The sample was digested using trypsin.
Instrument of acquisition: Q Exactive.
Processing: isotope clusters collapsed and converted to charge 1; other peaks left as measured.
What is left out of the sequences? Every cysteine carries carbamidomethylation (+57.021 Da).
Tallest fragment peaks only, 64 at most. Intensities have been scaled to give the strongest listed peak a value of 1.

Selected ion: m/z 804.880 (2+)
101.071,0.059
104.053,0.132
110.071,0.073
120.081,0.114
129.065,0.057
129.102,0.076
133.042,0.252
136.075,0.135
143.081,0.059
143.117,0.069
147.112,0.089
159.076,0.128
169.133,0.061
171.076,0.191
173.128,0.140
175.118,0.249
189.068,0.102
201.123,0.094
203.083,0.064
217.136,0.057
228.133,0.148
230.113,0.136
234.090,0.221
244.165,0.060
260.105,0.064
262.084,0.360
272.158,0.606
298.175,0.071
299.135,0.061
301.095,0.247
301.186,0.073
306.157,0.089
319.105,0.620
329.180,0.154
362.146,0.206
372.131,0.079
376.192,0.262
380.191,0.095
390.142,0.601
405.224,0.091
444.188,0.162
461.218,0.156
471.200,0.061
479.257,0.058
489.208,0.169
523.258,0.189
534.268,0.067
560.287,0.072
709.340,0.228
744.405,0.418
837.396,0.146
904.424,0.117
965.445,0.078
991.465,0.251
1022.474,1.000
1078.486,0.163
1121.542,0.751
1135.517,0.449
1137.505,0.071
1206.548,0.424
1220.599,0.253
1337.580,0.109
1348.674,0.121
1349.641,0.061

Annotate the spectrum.
y1 +R (175.118), y2 +M (306.157), y3 +V (405.224), y4 +E (534.268), y6 +PI (744.405), y7 +C (904.424), y8 +S (991.465), y9 +S (1078.486), y10 +G (1135.517), y11 +A (1206.548), y12 +M (1337.580), b2 +TG (159.076), b3 +I (272.158), a3 (244.165), internal-MAG (260.105), imm(M) (104.053), imm(C(cam)) (133.042)

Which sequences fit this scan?
TGIMAGSSCPIEVMR
Estimated confidence: almost certain

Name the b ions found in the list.
b2 and b3.